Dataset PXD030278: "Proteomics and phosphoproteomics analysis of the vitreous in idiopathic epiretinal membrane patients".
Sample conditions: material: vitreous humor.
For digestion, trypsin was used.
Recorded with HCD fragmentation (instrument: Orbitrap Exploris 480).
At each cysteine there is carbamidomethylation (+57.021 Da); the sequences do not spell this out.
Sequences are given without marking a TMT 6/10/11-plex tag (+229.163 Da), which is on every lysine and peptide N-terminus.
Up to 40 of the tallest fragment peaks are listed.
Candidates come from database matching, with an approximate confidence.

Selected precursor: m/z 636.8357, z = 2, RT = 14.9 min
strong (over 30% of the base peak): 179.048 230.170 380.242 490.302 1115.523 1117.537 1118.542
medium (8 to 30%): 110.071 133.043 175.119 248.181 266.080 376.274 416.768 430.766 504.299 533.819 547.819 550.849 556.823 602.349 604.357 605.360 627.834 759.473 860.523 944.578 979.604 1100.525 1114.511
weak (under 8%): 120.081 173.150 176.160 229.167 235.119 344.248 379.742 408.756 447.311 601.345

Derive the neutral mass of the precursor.
Mass (neutral) 1271.657 Da, computed as (m/z − 1.00728) × 2.

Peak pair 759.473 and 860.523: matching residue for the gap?
The residue mass of threonine (T) is 101.048, which matches the gap of 101.050.

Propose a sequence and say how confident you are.
  KGDTFSC [probable]

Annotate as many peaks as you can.
120.081 (imm(F)), 133.043 (imm(C(cam))), 179.048 (y1), 230.170 (whole tag), 266.080 (y2), 430.766 (b4^2), 504.299 (b5^2), 547.819 (b6^2), 627.834 (parent-18^2), 759.473 (b3), 860.523 (b4)

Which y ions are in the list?
y1 and y2.